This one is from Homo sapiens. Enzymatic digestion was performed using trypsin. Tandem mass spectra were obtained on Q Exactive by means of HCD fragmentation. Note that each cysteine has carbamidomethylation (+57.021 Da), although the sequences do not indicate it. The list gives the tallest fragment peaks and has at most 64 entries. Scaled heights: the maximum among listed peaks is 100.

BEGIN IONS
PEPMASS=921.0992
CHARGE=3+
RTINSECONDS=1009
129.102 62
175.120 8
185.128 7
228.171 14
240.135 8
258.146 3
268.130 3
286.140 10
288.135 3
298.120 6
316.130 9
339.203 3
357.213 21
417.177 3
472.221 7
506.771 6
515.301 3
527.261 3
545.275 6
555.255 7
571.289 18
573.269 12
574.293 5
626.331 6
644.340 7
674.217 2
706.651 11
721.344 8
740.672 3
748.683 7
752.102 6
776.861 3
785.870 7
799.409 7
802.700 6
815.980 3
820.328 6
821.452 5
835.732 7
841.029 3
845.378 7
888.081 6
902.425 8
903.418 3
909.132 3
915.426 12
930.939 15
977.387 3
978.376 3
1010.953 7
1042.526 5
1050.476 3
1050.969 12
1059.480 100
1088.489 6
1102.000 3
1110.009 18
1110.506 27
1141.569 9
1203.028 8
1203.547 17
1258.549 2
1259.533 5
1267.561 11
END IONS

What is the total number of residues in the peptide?
It has 26 residues.

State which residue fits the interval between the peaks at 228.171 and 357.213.
The two peaks differ by 129.042; this matches glutamate (E), residue mass 129.043.

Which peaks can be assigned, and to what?
175.120 = y1 | 228.171 = b2 | 240.135 = KE-H2O internal | 258.146 = KE internal | 288.135 = WT internal | 298.120 = EW-H2O internal | 316.130 = EW internal | 339.203 = b3-H2O | 357.213 = b3 | 417.177 = EWT internal | 506.771 = y11++ | 545.275 = KEWT internal | 571.289 = y12++ | 574.293 = y6 | 626.331 = b5-H2O | 644.340 = b5 | 721.344 = y15++ | 776.861 = y16-NH3++ | 799.409 = y9 | 845.378 = y17-NH3++ | 888.081 = y25+++ | 902.425 = y18++ | 915.426 = precursor-NH3+++ | 930.939 = y19++ | 1010.953 = y20++ | 1050.476 = b19-NH3++ | 1050.969 = y21-NH3++ | 1059.480 = y21++ | 1110.009 = y22++ | 1110.506 = y22++ iso1 | 1141.569 = y12 | 1203.028 = y23++ | 1258.549 = y24-H2O++ | 1267.561 = y24++

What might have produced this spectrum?
VKEWTPCGPHQGQDEGRGPAPGSGTR
Estimated confidence: almost certain, 99%